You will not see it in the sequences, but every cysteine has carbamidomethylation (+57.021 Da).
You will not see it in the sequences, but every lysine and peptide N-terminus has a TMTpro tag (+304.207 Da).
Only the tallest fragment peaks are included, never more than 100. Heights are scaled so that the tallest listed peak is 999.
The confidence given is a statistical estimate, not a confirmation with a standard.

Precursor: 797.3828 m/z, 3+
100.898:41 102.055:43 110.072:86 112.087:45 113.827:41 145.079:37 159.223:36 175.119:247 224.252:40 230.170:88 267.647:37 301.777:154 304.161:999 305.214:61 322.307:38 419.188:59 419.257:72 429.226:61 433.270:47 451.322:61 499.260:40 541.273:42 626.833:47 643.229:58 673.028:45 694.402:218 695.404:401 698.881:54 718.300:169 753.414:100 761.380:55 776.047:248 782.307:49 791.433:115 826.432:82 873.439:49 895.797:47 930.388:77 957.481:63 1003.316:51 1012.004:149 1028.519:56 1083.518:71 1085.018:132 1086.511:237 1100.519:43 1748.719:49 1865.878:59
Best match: QYETMAVLRPDM[+15.9949]SEDER - 0.99
Mods: oxidation on M12
Measured neutral mass: 2389.127 Da
Identified fragments: y1+ (175.119), y2+ (304.161), y3+ (419.188), y6+ (782.307), b1+ (433.270), b4+ (826.432), b5+ (957.481), b6+ (1028.519), b9++ (698.881), y6-CH4SO+ (718.300), prec-CH4SO+++ (776.047), imm E (102.055), imm R-NH3 (112.087), cleaved tag (305.214)

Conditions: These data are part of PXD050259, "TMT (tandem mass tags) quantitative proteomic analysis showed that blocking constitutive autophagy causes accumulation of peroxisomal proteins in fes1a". The sample comes from Arabidopsis thaliana. Conditions of this sample: material: seedlings; medium: MS solid medium. Enzyme: trypsin. Instrument used: Q Exactive HF. Fragmentation used: HCD.